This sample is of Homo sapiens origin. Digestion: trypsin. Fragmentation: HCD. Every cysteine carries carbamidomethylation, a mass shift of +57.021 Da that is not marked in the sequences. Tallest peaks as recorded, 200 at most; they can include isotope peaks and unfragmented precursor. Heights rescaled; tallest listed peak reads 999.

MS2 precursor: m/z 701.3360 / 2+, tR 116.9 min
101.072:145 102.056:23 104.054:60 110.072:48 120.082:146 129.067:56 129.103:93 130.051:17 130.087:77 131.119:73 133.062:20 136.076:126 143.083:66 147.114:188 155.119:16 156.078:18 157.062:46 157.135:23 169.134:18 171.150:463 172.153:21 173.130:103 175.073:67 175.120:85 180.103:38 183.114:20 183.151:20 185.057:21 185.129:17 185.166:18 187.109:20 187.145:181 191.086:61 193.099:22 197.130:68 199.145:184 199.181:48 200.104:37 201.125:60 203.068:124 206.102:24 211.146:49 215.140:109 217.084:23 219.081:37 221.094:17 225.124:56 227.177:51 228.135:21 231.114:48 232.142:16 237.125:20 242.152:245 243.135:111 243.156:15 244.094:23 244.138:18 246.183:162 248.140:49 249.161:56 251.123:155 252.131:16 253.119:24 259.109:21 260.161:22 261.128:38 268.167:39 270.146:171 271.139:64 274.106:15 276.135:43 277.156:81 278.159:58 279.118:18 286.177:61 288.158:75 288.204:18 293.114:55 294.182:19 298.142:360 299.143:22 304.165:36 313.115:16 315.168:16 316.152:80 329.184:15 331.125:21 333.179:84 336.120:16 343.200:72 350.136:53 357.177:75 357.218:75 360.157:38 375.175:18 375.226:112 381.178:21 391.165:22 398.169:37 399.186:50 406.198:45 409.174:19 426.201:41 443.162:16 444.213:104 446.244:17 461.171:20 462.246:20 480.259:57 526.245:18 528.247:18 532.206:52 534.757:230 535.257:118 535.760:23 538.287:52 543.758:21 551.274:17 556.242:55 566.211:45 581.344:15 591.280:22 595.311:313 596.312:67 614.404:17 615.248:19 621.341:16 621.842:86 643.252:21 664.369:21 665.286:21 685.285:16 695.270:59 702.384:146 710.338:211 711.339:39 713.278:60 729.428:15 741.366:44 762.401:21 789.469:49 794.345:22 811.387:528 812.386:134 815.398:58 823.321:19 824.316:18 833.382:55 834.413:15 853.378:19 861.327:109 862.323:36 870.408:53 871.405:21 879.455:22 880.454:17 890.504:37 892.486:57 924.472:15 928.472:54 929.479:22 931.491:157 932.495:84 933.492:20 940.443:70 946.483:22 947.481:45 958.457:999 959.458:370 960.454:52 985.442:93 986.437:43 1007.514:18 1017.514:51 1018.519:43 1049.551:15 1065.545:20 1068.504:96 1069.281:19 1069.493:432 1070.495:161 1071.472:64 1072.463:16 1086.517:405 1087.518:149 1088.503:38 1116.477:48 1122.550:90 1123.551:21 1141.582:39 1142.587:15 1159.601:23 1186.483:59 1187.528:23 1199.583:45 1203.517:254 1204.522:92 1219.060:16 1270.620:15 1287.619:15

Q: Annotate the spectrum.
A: 147.11 -> y1+ +K, 246.18 -> y2+ +V, 375.23 -> y3+ +E, 538.29 -> y4+ +Y, 595.31 -> y5+ +G, 710.34 -> y6+ +D, 811.39 -> y7+ +T, 406.20 -> y7++, 958.46 -> y8+ +F, 1086.52 -> y9+ +Q, 543.76 -> y9++, 203.07 -> b2+ +N(deam)S, 316.15 -> b3+ +I, 444.21 -> b4+ +Q, 591.28 -> b5+ +F, 129.10 -> y1-H2O+, 130.09 -> y1-NH3+, 357.22 -> y3-H2O+, 940.44 -> y8-H2O+, 1068.50 -> y9-H2O+, 1069.49 -> y9-NH3+, 534.76 -> y9-H2O++, 185.06 -> b2-H2O+, 298.14 -> b3-H2O+, 426.20 -> b4-H2O+, 175.07 -> a2+, 288.16 -> a3+, 173.13 -> int. SI-CO, 183.11 -> int. SI-H2O, 193.10 -> int. GY-CO, 201.13 -> int. SI, 217.08 -> int. TD, 221.09 -> int. GY, 242.15 -> int. IQ, 248.14 -> int. QF-CO, 274.11 -> int. TDG, 276.14 -> int. QF, 293.11 -> int. YE, 329.18 -> int. SIQ, 336.12 -> int. DGY, 350.14 -> int. GYE, 101.07 -> imm Q, 102.06 -> imm E, 120.08 -> imm F, 136.08 -> imm Y, 243.16 -> int. IQ iso1, 299.14 -> b3-H2O+ iso1, 535.26 -> y9-H2O++ iso1, 535.76 -> y9-H2O++ iso2, 596.31 -> y5+ iso1, 711.34 -> y6+ iso1, 812.39 -> y7+ iso1, 959.46 -> y8+ iso1, 960.45 -> y8+ iso2, 1070.50 -> y9-NH3+ iso1, 1087.52 -> y9+ iso1

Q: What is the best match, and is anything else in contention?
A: N(deam)SIQFTDGYEVK, 99%

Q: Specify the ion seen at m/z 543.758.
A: m/z 543.758, ion y9++, the last 9 residues (QFTDGYEVK), charge 2+.